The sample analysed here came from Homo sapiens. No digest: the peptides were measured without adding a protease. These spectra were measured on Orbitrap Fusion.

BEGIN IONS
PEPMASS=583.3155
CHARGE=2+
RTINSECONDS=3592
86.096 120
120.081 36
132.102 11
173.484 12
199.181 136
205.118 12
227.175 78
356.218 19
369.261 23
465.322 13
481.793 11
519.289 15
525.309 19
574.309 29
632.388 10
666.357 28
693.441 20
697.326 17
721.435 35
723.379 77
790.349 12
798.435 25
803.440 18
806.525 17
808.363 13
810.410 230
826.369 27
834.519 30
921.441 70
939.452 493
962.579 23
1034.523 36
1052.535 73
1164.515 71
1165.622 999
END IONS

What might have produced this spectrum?
LLESGFRSGSL
ID confidence: 99%
Competing matches: none found

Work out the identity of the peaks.
imm(L/I) = 86.096, imm(F) = 120.081, y_1 = 132.102, a_2 = 199.181, b_2 = 227.175, b_3 = 356.218, y_5 = 519.289, p-H2O²⁺ = 574.309, y_6 = 666.357, y_7 = 723.379, b_7 = 803.440, y_8 = 810.410, y_9-H2O = 921.441, y_9 = 939.452, b_10 = 1034.523, y_10 = 1052.535, p = 1165.622
Probably co-isolated: RVLPPSALQSV (2+, m/z 583.85): y_2 = 205.118, b_3 = 369.261, b_7 = 721.435, y_8 = 798.435, b_8 = 834.519, b_9 = 962.579